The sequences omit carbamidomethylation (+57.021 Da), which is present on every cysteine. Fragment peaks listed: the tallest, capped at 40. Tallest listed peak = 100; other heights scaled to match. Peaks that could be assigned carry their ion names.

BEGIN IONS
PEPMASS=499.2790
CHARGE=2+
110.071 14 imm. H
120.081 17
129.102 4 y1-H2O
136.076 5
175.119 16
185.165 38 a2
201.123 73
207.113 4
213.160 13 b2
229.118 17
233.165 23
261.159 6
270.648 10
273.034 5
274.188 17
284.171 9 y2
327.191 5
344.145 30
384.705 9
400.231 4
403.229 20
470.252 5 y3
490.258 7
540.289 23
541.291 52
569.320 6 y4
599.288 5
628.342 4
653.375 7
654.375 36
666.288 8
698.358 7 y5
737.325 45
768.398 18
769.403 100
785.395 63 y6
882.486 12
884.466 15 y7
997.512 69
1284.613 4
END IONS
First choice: LVSEVWHK - 99%
Molecular formula: C47H72N12O12
Calculated mass: 996.5393 Da
Mass error: +4.2 ppm
Matched intensity: 21%
Cleavages seen: 6 of 7
From protein: Ubiquitin carboxyl-terminal hydrolase 20 (USP20, Q9Y2K6)
Order not shown by the fragments: H7-K8

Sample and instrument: The sample was sourced from Homo sapiens. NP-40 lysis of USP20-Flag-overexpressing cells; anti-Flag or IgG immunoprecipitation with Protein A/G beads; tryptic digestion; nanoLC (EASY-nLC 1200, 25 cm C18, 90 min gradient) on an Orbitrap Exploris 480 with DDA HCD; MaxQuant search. Conditions of this sample: material: cell lysate immunoprecipitate; genotype: USP20-Flag overexpression; treatment: control IgG pull-down. Peptides were generated by digestion with trypsin. Instrument used: Orbitrap Exploris 480. Processing: isotope clusters collapsed and converted to charge 1; other peaks left as measured.